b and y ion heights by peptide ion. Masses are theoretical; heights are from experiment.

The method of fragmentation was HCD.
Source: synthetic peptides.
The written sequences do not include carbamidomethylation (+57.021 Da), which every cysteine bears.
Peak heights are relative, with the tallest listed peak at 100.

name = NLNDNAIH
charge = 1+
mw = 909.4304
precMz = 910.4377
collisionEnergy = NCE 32
ProductMz, rel. int., ion
156.077, 99, y1
228.134, 31, b2
269.161, 36, y2
340.198, 26, y3
454.241, 22, y4
457.204, 20, b4
569.268, 15, y5
571.247, 14, b5
642.284, 100, b6

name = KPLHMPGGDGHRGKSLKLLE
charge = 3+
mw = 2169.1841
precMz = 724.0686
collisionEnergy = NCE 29
ProductMz, rel. int., ion
148.060, 42, y1
226.155, 17, b2
261.145, 33, y2
339.239, 25, b3
476.298, 25, b4
607.338, 33, b5
619.372, 50, y11++
782.434, 100, y15++
834.941, 25, b16++
847.954, 42, y16++
898.989, 42, b17++
916.483, 25, y17++
933.461, 33, b9
955.531, 17, b18++
973.025, 17, y18++
1021.552, 8, y19++

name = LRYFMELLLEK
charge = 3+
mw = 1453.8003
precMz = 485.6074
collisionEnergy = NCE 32
ProductMz, rel. int., ion
147.113, 28, y1
217.132, 18, b3++
251.665, 5, y4++
270.192, 13, b2
276.155, 41, y2
308.207, 4, y5++
389.239, 72, y3
433.256, 18, b3
502.324, 76, y4
580.324, 100, b4
615.408, 52, y5
711.365, 57, b5
744.450, 39, y6
840.407, 79, b6
875.491, 8, y7
953.491, 20, b7
1066.575, 3, b8

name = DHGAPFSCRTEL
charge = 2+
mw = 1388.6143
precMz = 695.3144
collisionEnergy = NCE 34
ProductMz, rel. int., ion
132.102, 7, y1
253.093, 100, b2
310.115, 81, b3
381.152, 44, b4
505.242, 2, y8++
637.801, 9, y11++
765.356, 9, y6
912.424, 9, y7
1009.477, 99, y8
1080.514, 14, y9
1137.536, 53, y10

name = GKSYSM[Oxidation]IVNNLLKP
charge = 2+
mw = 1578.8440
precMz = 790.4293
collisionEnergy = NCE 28
ProductMz, rel. int., ion
116.071, 22, y1
186.124, 32, b2
244.166, 65, y2
273.156, 7, b3
357.250, 8, y3
436.219, 10, b4
523.251, 6, b5
555.766, 15, b10++
612.308, 38, b11++
668.850, 8, b12++
670.286, 6, b6
698.420, 7, y6
732.898, 36, b13++
783.371, 12, b7
797.488, 9, y7
882.439, 13, b8
910.572, 7, y8
996.482, 9, b9
1110.525, 17, b10
1144.639, 9, y10
1223.609, 37, b11
1336.693, 100, b12
1394.735, 11, y12

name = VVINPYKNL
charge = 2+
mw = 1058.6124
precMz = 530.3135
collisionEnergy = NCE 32
ProductMz, rel. int., ion
132.102, 8, y1
199.144, 85, b2
246.145, 7, y2
312.228, 8, b3
317.682, 11, y5++
374.240, 33, y3
374.703, 5, y6++
426.271, 6, b4
431.245, 2, y7++
537.303, 10, y4
634.356, 100, y5
686.387, 2, b6
748.399, 34, y6
814.482, 2, b7
861.483, 26, y7
928.525, 5, b8
960.551, 4, y8

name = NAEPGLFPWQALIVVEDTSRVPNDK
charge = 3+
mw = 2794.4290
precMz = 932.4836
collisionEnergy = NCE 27
ProductMz, rel. int., ion
147.113, 1, y1
186.087, 61, b2
315.130, 60, b3
473.235, 14, y4
516.259, 1, y9++
572.304, 2, y5
582.288, 7, b6
630.315, 2, y11++
679.849, 1, y12++
729.357, 5, b7
815.437, 1, y7
828.452, 100, y15++
892.481, 3, y16++
916.485, 5, y8
985.521, 2, y17++
1031.512, 3, y9
1034.047, 63, y18++
1107.581, 26, y19++
1160.554, 3, y10
1164.123, 5, y20++
1192.634, 5, y21++
1241.160, 91, y22++
1259.623, 4, y11
1305.682, 2, y23++
1358.691, 6, y12
1471.775, 3, y13
1584.859, 1, y14
1655.896, 2, y15

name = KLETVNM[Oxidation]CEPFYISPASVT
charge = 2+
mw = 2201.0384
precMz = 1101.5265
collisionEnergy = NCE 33
ProductMz, rel. int., ion
120.066, 2, y1
219.134, 5, y2
242.186, 3, b2
306.166, 7, y3
371.229, 10, b3
377.203, 3, y4
472.277, 6, b4
474.256, 100, y5
561.288, 40, y6
571.345, 20, b5
609.778, 12, b10++
683.312, 12, b11++
685.388, 6, b6
764.844, 14, b12++
821.386, 4, b13++
832.423, 6, b7
864.902, 4, b14++
992.454, 5, b8
1081.556, 3, y10
1121.497, 35, b9
1218.549, 2, b10
1365.618, 10, b11
1528.681, 4, b12
1641.765, 2, b13